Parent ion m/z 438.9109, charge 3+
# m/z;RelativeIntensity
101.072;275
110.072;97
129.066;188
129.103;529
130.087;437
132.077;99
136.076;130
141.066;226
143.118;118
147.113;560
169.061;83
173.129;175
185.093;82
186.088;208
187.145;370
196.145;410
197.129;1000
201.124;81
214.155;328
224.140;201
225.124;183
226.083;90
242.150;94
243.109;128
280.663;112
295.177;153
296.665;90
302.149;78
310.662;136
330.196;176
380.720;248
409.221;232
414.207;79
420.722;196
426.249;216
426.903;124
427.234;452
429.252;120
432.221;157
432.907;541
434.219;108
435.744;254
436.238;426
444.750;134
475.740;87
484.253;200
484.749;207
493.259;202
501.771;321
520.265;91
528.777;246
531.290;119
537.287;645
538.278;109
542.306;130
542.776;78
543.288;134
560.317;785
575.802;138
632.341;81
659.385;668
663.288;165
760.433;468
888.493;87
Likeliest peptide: QLANQTVGRAEK (0.99)
Mods: none | Error: +4.3 ppm | Explained intensity: 65% | Backbone bonds with an ion: 7 of 11 | Observed mass: 1313.711 Da | Order not shown by the fragments: Q1-L2, G8-E11
Assigned peaks:
- 560.317: y5
- 659.385: y6
- 537.287: y10 2+
- 147.113: y1
- 432.907: parent-H2O 3+
- 129.103: y1-H2O
- 760.433: y7
- 427.234: b4
- 130.087: y1-NH3
- 436.238: y8-NH3 2+
- 214.155: a2
- 501.771: y9 2+
- 101.072: a1
- 435.744: y8-H2O 2+
- 380.720: y7 2+
- 528.777: y10-NH3 2+
- 409.221: b4-H2O
- 186.088: int AN
- 493.259: y9-NH3 2+
- 224.140: b2-H2O
- 225.124: b2-NH3
- 330.196: y6 2+
- 173.129: int TV-CO
- 295.177: b3-H2O
- 575.802: b11-H2O 2+
- 543.288: y5-NH3
- 444.750: y8 2+
- 542.306: y5-H2O
- 243.109: int NQ
- 280.663: y5 2+
- 242.150: b2
- 888.493: y8
- 201.124: int TV

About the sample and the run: The sample under study is from Homo sapiens. The sample: material: colorectal tissue, microdissected cells (FFPE); clinical group: normal mucosa. The enzyme used for digestion was trypsin. The fragmentation method was HCD.